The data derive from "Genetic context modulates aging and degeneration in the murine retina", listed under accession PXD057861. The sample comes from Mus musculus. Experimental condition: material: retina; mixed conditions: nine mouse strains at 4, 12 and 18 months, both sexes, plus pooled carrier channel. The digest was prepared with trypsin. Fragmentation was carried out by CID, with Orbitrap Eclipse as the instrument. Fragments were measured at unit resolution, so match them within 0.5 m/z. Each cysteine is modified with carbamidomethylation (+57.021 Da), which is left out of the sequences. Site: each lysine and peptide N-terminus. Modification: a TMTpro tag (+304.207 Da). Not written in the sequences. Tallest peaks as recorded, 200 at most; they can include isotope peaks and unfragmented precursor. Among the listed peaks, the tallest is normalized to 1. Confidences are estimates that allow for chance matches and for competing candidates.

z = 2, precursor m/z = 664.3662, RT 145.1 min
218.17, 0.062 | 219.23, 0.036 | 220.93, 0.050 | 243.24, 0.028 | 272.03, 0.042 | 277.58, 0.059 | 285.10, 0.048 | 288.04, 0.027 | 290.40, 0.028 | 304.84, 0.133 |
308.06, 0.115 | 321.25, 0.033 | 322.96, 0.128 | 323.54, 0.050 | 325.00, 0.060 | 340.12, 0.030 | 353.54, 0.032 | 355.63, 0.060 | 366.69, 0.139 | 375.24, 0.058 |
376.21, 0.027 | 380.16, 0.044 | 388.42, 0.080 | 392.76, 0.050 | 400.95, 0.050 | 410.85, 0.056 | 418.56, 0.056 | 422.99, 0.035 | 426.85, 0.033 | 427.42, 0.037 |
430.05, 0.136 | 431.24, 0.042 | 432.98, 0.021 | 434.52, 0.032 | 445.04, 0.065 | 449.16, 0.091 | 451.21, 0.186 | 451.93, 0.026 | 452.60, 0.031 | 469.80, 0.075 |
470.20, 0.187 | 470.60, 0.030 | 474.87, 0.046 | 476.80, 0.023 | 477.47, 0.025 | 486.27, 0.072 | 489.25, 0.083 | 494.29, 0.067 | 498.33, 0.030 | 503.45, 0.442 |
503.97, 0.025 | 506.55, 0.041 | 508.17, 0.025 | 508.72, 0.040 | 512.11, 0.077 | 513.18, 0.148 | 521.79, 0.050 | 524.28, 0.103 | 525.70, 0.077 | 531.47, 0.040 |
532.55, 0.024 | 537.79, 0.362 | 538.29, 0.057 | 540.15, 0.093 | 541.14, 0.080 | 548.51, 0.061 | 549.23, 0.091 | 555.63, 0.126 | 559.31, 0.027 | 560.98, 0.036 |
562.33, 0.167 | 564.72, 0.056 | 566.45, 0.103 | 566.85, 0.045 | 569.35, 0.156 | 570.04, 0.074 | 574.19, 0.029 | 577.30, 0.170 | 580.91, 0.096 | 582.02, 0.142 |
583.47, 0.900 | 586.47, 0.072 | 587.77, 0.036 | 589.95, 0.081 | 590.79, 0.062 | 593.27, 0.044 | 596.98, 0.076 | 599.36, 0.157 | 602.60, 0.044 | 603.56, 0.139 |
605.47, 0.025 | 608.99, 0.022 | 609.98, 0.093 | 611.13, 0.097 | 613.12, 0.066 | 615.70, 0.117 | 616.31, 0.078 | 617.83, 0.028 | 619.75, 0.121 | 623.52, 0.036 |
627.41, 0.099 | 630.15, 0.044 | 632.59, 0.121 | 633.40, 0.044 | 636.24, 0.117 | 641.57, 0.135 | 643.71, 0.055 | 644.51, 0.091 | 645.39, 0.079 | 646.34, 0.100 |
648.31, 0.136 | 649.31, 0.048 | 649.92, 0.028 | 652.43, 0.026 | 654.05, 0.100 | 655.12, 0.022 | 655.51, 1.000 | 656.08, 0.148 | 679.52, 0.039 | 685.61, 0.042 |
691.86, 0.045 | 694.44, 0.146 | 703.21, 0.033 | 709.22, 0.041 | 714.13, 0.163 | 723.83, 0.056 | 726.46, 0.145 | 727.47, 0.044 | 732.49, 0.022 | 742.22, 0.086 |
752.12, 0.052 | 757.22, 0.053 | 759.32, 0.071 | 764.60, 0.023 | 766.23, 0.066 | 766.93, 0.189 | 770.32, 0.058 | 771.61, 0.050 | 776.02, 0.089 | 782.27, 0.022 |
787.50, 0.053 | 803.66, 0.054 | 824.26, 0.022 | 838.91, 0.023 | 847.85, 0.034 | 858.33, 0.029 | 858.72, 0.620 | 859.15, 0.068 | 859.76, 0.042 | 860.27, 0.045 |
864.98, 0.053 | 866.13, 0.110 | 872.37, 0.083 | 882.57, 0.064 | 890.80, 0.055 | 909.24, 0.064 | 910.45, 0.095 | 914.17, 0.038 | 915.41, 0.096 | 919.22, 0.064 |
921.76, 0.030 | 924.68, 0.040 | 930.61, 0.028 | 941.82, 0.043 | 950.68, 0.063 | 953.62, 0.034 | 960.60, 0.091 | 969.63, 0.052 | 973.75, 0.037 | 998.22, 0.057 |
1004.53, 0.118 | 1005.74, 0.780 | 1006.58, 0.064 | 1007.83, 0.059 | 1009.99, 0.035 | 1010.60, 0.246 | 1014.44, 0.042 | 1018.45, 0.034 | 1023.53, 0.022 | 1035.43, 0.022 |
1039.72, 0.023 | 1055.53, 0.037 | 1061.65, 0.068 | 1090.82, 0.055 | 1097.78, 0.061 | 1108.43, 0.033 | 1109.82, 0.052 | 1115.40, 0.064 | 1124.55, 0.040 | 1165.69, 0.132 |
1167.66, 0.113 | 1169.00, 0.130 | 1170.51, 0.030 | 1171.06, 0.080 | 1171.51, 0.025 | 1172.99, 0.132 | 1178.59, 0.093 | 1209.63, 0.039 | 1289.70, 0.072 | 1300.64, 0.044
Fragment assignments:
mz,ion
655.51,p-H2O 2+
1005.74,b6
858.72,b5
503.45,a2
470.20,y4
569.35,y5
1165.69,b7
910.45,y8
644.51,b3
1006.58,b6 13C
531.47,b2
First choice: LILDVFCGS
Confidence in the match: near certain
Theoretical neutral mass: 1326.7178 Da; Explained intensity: 21%; Protein: Glucose-6-phosphate 1-dehydrogenase X (G6pdx, Q00612); Species: Mus musculus; Measured neutral mass: 1326.718 Da; Specificity: one end was not made by the enzyme; Stretches of unproven order: G8-S9